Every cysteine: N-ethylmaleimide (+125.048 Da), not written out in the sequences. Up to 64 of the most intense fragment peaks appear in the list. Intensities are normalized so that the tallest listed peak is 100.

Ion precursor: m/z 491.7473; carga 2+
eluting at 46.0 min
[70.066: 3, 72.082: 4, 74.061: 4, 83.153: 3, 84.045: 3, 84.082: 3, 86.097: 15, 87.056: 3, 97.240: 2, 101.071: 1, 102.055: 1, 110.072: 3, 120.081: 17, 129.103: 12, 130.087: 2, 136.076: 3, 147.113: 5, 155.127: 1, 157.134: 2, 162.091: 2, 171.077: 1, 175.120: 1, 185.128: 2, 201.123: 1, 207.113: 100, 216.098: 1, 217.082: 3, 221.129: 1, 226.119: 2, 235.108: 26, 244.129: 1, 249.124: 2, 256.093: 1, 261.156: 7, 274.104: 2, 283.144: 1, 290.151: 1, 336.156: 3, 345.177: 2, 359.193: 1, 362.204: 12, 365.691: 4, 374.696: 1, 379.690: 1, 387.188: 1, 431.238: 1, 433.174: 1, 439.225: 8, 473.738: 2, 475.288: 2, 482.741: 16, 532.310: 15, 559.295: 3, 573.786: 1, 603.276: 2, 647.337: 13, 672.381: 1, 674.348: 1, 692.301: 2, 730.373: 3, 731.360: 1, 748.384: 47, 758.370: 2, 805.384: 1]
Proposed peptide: SFTDGITNK 0.99
Theoretical neutral mass: 981.4767 Da | Intensity explained: 86% | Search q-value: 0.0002 | Source protein: Ethanolamine kinase (eas, P54352) | Protein positions: 153-161
What each peak is:
* 74.06 = imm T
* 84.08 = imm K-NH3
* 86.10 = imm L/I
* 87.06 = imm N
* 120.08 = imm F
* 129.10 = y1-H2O
* 130.09 = y1-NH3
* 147.11 = y1
* 207.11 = a2
* 216.10 = internal-TN
* 217.08 = internal-TD
* 221.13 = internal-FT-CO
* 235.11 = b2
* 244.13 = y2-NH3
* 249.12 = internal-FT
* 256.09 = internal-TDG-H2O
* 261.16 = y2
* 274.10 = internal-TDG
* 336.16 = b3
* 345.18 = y3-NH3
* 362.20 = y3
* 365.69 = y7-H2O++
* 374.70 = y7++
* 387.19 = internal-TDGI
* 433.17 = b4-H2O
* 439.23 = y8-H2O++
* 475.29 = y4
* 482.74 = precursor-H2O++
* 532.31 = y5
* 603.28 = b6-H2O
* 647.34 = y6
* 730.37 = y7-H2O
* 731.36 = y7-NH3
* 748.38 = y7

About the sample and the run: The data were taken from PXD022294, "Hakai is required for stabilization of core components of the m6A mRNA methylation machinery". Sample species: Drosophila melanogaster. Experimental condition: strain: S2R+; material: cells; silac mix: Hakai knockdown (heavy) vs lacZ control knockdown (light), forward. Proteolytic enzyme: trypsin. Setup: Q Exactive Plus, HCD.